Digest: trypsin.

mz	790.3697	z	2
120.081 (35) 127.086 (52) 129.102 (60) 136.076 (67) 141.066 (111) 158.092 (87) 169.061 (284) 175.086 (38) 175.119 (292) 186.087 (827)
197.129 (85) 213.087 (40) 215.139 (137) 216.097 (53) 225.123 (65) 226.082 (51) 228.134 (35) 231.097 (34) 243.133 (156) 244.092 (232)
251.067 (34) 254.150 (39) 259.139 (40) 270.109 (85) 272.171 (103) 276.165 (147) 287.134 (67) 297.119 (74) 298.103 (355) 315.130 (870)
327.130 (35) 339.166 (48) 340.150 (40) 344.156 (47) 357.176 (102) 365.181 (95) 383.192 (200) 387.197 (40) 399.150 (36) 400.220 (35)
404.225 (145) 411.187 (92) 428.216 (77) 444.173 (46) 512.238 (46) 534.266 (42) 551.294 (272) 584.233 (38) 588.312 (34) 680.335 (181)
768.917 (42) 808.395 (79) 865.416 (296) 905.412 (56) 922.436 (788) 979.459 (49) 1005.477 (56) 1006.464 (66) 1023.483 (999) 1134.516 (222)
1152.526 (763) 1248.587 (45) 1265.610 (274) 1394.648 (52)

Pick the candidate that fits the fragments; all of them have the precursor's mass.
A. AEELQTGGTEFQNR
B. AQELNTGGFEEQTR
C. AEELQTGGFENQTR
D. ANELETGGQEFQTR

D, i.e. ANELETGGQEFQTR. Matches (b and y ions) = 1 for A, 3 for B, 3 for C and 15 for D.

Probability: 0.99
Fragment ions: 1023.483 [y9], 315.130 [b3], 186.087 [b2], 922.436 [y8], 1152.526 [y10], 298.103 [b3-NH3], 865.416 [y7], 175.119 [y1], 169.061 [b2-NH3], 1265.610 [y11], 551.294 [y4], 244.092 [NE internal], 1134.516 [y10-H2O], 680.335 [y5], 243.133 [EL internal], 276.165 [y2], 404.225 [y3], 215.139 [EL-CO internal], 357.176 [NEL internal], 411.187 [b4-NH3], 158.092 [a2], 808.395 [y6], 428.216 [b4], 297.119 [b3-H2O], 287.134 [a3], 1006.464 [y9-NH3], 225.123 [EL-H2O internal], 905.412 [y8-NH3], 1005.477 [y9-H2O], 216.097 [TGG internal], 1394.648 [y12], 226.082 [NE-H2O internal], 339.166 [NEL-H2O internal], 344.156 [TGGQ internal], 1248.587 [y11-NH3], 534.266 [y4-NH3], 387.197 [y3-NH3], 213.087 [ET-H2O internal], 259.139 [y2-NH3], 120.081 [Imm-F], 400.220 [a4], 231.097 [ET internal]